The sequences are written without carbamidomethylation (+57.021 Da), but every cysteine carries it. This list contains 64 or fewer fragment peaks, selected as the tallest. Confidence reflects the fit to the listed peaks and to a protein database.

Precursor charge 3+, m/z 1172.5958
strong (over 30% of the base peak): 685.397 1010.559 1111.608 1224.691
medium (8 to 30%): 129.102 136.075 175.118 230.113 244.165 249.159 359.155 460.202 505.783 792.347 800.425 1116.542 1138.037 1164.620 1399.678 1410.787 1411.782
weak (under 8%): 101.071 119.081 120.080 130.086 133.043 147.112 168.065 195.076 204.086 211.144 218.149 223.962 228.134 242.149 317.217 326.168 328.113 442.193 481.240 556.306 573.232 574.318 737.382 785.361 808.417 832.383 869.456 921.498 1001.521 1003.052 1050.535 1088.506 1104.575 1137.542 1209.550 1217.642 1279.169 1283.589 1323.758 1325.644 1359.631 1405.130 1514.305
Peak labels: 101.071 -> imm. Q, 120.080 -> imm. F, 175.118 -> y1, 211.144 -> internal PL, 230.113 -> b2, 242.149 -> internal LQ, 326.168 -> internal PLD, 359.155 -> b3, 442.193 -> b4-H2O, 460.202 -> b4, 505.783 -> y9++, 556.306 -> y10++, 573.232 -> b5-H2O, 685.397 -> y6, 800.425 -> y7, 832.383 -> b7, 1010.559 -> y9, 1050.535 -> y20-NH3++, 1088.506 -> b20-NH3++, 1111.608 -> y10, 1116.542 -> b9, 1137.542 -> b21-H2O++, 1138.037 -> b21-NH3++, 1224.691 -> y11, 1283.589 -> b11-NH3, 1323.758 -> y12, 1410.787 -> y13, 1411.782 -> y13 isotope
Shortlist:
1) TQETMLQQRPSVFQGTN[Deamidated]GTSVITPLDPTAQLR, 0.80
2) TQETMLQQRPSVFQ[Deamidated]GTNGTSVITPLDPTAQLR, 0.10
Protein: Nuclear receptor corepressor 1 (NCOR1, O75376)

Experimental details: Sample source (organism): Homo sapiens. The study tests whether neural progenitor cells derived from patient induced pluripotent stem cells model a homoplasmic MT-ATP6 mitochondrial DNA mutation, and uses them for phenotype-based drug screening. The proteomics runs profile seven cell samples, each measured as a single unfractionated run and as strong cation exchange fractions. Sample details: method: strong cation exchange fractionation; extract: strong cation exchange peptide fraction; fraction: SCX fraction 5. Proteins were proteolysed with trypsin. Which fragmentation method? HCD.